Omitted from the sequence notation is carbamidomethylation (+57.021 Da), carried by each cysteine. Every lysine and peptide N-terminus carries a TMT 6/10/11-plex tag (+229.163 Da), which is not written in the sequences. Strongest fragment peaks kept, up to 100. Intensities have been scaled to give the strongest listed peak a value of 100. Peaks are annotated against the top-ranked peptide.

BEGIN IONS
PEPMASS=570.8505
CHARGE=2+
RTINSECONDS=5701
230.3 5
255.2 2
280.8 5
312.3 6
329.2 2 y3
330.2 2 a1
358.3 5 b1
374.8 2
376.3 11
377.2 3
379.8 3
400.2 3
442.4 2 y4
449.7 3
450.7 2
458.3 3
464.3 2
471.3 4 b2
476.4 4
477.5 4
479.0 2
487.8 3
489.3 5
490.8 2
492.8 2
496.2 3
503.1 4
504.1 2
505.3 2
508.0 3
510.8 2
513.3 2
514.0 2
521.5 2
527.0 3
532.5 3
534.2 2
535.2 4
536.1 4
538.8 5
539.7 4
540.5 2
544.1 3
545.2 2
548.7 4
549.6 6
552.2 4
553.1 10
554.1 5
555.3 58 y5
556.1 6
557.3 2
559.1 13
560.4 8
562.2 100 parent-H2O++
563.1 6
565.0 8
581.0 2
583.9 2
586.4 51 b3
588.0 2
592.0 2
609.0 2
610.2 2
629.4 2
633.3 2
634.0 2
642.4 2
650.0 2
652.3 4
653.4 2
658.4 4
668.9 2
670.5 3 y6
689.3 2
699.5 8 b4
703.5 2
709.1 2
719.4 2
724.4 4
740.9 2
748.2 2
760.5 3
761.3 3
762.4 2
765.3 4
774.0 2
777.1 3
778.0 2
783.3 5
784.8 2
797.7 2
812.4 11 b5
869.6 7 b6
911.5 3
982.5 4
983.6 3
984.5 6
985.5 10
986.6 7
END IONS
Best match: QLDLLGPR
Conf.: 0.99
Not ruled out: none
Formula: C48[13C]4H90N13[15N]O14
Monoisotopic mass: 1139.6865 Da
Explained intensity: 46%
Bonds covered: 6 of 7
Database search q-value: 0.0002
Source protein: mRNA (guanine-N(7))-methyltransferase (PAPYR_2366, A0ABQ8US10)
Residues: 634-641
Protein's organism: Paratrimastix pyriformis
Neutral mass: 1139.686 Da
Residues the ladder does not order: P7-R8

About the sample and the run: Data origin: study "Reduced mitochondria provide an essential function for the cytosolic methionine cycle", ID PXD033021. Sample from Paratrimastix pyriformis. Sample details: material: cells; tmt channels: differential centrifugation subcellular fractions (LOPIT). Proteolysis: trypsin. Fragmentation: CID; instrument: Orbitrap Fusion. Fragment tolerance: 0.5 m/z.